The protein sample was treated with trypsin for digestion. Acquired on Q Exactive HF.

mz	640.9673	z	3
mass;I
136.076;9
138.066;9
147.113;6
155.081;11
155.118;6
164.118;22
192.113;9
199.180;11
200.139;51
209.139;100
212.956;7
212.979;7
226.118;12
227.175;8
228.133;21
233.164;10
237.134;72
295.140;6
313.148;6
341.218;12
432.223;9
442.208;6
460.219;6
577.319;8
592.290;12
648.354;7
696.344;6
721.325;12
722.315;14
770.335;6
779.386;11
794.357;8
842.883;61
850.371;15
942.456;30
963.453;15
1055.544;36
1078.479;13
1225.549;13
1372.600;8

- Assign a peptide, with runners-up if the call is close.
  HVPGASFFDIEEC(+71.04)RDK (0.99)

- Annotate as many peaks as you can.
  147.113 → y1
155.081 → int PG
209.139 → a2
226.118 → int PGA
237.134 → b2
313.148 → int PGAS
460.219 → int PGASF
592.290 → y4
696.344 → b7
721.325 → y5
794.357 → y13(2+)
842.883 → y14(2+)
850.371 → y6
963.453 → y7
1078.479 → y8
1225.549 → y9
Likely also present: NILYMASETIK, 2+, precursor 641.84. Ions: b2 228.133, b3 341.218, y5 577.319, y6 648.354, y8 942.456, y9 1055.544